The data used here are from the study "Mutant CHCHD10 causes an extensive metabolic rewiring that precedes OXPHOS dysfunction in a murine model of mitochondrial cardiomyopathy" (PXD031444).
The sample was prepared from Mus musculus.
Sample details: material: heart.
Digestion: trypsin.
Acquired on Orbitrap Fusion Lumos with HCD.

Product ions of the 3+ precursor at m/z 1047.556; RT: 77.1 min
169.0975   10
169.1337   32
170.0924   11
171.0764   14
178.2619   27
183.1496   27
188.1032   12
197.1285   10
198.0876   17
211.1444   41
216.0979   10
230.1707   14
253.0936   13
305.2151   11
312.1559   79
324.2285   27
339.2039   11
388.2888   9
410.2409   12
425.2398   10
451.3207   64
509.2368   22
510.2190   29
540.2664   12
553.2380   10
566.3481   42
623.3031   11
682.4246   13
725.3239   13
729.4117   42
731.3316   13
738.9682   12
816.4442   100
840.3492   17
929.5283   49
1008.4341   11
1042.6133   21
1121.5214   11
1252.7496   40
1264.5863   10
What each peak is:
int PA 169.0975
int PV-CO 169.1337
int PL-CO 183.1496
a2 188.1032
int PV 197.1285
b2-H2O 198.0876
int PL 211.1444
b2 216.0979
int HD 253.0936
intact tag 305.2151
int PVD 312.1559
int PLL 324.2285
int LQP 339.2039
int PALQ 410.2409
int PVDI 425.2398
y1 451.3207
b5-H2O 509.2368
b5-NH3 510.2190
int PVDID 540.2664
y2 566.3481
b6-NH3 623.3031
y3 729.4117
b14-H2O++ 731.3316
y4 816.4442
y5 929.5283
y6 1042.6133
y8 1252.7496
Possible peptides:
  QSPVDIDTATAQHDPALQPLLISYDK(+304.21) [highly likely]
Theoretical neutral mass: 3139.6362 Da; Matched intensity: 82%